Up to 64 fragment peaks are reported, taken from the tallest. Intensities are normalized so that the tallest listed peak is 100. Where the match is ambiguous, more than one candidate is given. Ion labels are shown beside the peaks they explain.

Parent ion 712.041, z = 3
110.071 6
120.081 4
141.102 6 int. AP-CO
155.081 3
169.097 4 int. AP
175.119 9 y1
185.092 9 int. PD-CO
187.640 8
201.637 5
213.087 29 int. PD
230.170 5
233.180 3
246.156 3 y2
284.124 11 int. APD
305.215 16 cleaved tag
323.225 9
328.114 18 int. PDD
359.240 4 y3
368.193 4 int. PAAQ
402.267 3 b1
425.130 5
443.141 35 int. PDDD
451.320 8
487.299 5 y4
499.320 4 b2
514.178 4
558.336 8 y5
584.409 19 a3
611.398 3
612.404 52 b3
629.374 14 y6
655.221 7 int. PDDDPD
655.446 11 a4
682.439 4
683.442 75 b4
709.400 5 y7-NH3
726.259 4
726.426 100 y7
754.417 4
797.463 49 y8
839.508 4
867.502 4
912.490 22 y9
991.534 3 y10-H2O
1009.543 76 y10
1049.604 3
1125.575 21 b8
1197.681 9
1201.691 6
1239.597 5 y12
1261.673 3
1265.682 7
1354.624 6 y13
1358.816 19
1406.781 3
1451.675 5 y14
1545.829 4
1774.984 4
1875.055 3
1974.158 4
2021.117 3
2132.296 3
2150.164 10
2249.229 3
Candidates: {"[TMTpro]-PPLAPDDDPDAPAAQLAR": "firm, 99%"}
Elemental formula: C87[13C]7H149N23[15N]2O31
Monoisotopic mass: 2133.1027 Da
Cleavages seen: 16 of 17
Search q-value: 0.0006
Source protein: ProSAAS (Pcsk1n, Q9QXU9)
Protein positions: 121-138
Stretches of unproven order: none

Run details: The sample originates from Rattus norvegicus. Sample conditions: material: hippocampus; time: aged (70 weeks old at start); tmt mix: ethanol gavage and water gavage rats; fraction: 13. Proteins were cut into peptides with trypsin. Which instrument? Q Exactive HF.